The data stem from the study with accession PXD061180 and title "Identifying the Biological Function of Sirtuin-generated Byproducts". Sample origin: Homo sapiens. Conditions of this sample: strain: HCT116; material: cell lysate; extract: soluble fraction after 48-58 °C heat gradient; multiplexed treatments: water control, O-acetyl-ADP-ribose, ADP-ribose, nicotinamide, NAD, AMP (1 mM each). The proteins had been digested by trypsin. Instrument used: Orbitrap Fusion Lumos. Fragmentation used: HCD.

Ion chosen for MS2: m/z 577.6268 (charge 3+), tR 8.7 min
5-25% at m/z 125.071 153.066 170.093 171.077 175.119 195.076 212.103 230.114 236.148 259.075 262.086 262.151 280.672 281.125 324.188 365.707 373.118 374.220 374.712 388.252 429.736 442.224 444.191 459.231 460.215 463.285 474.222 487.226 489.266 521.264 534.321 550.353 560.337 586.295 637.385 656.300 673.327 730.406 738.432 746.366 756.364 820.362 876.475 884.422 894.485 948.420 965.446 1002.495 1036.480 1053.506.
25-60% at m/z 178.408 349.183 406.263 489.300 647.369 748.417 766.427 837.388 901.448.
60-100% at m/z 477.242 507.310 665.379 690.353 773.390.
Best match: (+304.21)-TTASTQM(+15.99)NVQSSR
Confidence: near certain
Elemental formula: C62[13C]7H120N20[15N]2O27S
Intensity explained: 73%
Bonds covered: 10 of 12
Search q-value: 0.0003
What each peak is:
y(1)	175.119
int TQ-H2O	212.103
int TQ	230.114
int M(+15.99)N	262.086
y(2)	262.151
y(3)	349.183
b(1)	406.263
y(4)-H2O	459.231
y(4)-NH3	460.215
y(8)-H2O²⁺	474.222
y(4)	477.242
b(2)-H2O	489.300
b(2)	507.310
a(3)	550.353
b(3)-H2O	560.337
a(4)	637.385
b(4)-H2O	647.369
b(4)	665.379
y(6)-NH3	673.327
y(6)	690.353
a(5)	738.432
b(5)-H2O	748.417
b(5)	766.427
y(7)-CH4SO	773.390
y(7)-NH3	820.362
y(7)	837.388
b(6)-H2O	876.475
b(6)	894.485
y(8)-CH4SO	901.448
y(8)-NH3	948.420
y(8)	965.446
y(9)-CH4SO	1002.495